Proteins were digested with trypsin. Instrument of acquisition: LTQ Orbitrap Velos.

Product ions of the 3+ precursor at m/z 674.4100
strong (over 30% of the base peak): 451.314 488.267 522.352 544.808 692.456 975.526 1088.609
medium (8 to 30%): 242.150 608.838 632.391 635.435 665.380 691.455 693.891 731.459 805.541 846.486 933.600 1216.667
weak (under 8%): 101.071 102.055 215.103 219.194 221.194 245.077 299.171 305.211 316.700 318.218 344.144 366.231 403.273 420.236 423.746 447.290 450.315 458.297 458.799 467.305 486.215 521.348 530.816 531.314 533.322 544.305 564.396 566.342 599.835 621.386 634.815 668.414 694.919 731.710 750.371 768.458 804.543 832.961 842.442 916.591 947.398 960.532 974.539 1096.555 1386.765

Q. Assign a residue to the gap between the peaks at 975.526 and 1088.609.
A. The match is leucine or isoleucine (L/I): gap 113.083, residue mass 113.084.

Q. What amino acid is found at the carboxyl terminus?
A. Lysine, i.e. K.

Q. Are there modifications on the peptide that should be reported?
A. Yes, it has an iTRAQ 8-plex tag on the N-terminus and an iTRAQ 8-plex tag on K13.

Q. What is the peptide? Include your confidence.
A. [iTRAQ8plex]-DIVVDEIQLGLAK[iTRAQ8plex], probability 99%

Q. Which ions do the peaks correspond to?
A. y4 at 692.46 | b6 at 975.53 | y2 at 522.35 | y1 at 451.31 | b7 at 1088.61 | y5 at 805.54 | b8 at 1216.67 | y3 at 635.44 | b4 at 731.46 | b3 at 632.39 | internal IQ at 242.15 | y6 at 933.60 | b5 at 846.49 | y5++ at 403.27 | immonium Q at 101.07 | b2 at 533.32 | internal DE at 245.08 | immonium E at 102.06 | y6++ at 467.31 | internal QLG at 299.17 | intact tag at 305.21 | b10 at 1386.77 | internal VDE at 344.14 | y3++ at 318.22 | internal VD at 215.10 | b1 at 420.24 | internal DEIQ at 486.22

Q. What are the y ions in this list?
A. y1, y2, y3, y4, y5 and y6.